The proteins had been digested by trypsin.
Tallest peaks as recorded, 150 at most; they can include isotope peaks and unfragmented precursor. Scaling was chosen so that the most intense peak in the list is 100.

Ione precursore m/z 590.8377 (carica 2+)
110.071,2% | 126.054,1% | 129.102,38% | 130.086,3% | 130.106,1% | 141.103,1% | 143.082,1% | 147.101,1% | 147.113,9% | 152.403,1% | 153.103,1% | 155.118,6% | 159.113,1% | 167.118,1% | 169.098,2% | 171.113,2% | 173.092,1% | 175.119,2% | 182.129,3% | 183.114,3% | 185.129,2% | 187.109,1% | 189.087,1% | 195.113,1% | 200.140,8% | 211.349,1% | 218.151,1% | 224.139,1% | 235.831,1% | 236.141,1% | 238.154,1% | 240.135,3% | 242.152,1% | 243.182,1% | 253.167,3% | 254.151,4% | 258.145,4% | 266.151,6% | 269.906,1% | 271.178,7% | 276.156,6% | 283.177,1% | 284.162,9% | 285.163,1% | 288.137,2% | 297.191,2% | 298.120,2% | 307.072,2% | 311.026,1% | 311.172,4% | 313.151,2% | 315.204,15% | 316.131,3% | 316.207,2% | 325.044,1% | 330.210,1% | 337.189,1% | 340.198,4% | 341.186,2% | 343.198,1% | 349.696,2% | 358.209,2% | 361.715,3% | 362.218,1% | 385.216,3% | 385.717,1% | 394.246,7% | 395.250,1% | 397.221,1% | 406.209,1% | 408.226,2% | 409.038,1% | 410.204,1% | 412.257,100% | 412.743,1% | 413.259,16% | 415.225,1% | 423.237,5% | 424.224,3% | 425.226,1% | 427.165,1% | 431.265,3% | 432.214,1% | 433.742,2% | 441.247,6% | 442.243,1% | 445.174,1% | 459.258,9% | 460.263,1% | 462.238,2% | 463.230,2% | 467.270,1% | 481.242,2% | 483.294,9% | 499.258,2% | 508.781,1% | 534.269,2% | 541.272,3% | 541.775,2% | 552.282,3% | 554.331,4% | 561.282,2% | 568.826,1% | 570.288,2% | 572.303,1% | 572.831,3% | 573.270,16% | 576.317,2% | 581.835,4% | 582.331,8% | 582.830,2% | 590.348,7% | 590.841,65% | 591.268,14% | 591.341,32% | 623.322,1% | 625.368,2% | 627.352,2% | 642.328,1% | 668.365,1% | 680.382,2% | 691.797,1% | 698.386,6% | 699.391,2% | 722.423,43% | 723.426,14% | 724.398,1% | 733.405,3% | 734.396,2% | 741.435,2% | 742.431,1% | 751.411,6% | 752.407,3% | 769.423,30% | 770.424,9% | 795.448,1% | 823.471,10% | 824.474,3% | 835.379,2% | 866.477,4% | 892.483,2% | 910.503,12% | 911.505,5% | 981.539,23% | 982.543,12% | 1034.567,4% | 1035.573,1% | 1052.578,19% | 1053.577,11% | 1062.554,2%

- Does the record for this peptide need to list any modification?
  The answer is no.

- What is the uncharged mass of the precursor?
  Neutral mass = 2 × (m/z − 1.00728) = 1179.661 Da.

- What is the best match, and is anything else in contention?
  KAASTPAAAPPAK
Match confidence: near certain

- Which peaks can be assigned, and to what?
  129.102 (y1-H2O), 130.086 (y1-NH3), 130.106 (y1-H2O 13C), 141.103 (PA-CO internal), 143.082 (AA internal), 147.113 (y1), 167.118 (PP-CO internal), 169.098 (PA internal), 182.129 (b2-H2O), 183.114 (b2-NH3), 189.087 (ST internal), 195.113 (PP internal), 200.140 (b2), 218.151 (y2), 240.135 (PAA internal), 243.182 (a3), 253.167 (b3-H2O), 254.151 (b3-NH3), 266.151 (APP internal), 271.178 (b3), 297.191 (y3-H2O), 311.172 (PAAA internal), 315.204 (y3), 316.207 (y3 13C), 337.189 (AAPP internal), 340.198 (b4-H2O), 341.186 (b4-NH3), 349.696 (b8^2), 358.209 (b4), 361.715 (y8^2), 362.218 (y8^2 13C), 385.216 (b9^2), 385.717 (b9^2 13C), 394.246 (y4-H2O), 395.250 (y4-H2O 13C), 408.226 (PAAAP internal), 412.257 (y4), 413.259 (y4 13C), 431.265 (a5), 433.742 (b10^2), 441.247 (b5-H2O), 459.258 (b5), 460.263 (b5 13C), 483.294 (y5), 508.781 (b12-H2O^2), 554.331 (y6), 581.835 (precursor-H2O^2), 582.331 (precursor-NH3^2), 582.830 (precursor-NH3^2 13C), 590.841 (precursor^2), 591.341 (precursor^2 13C), 625.368 (y7), 627.352 (b7), 698.386 (b8), 699.391 (b8 13C), 722.423 (y8), 723.426 (y8 13C), 751.411 (b9-H2O), 769.423 (b9), 770.424 (b9 13C), 823.471 (y9), 824.474 (y9 13C), 866.477 (b10), 910.503 (y10), 911.505 (y10 13C), 981.539 (y11), 982.543 (y11 13C), 1034.567 (b12), 1035.573 (b12 13C), 1052.578 (y12), 1053.577 (y12 13C)

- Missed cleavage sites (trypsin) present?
  1 found, after K1.

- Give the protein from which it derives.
  Large ribosomal subunit protein eL22 (RpL22, P50887), residues 119 to 131.

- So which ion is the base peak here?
  The signal at m/z 412.257 corresponds to y4, namely the last 4 residues (PPAK), charge 1+.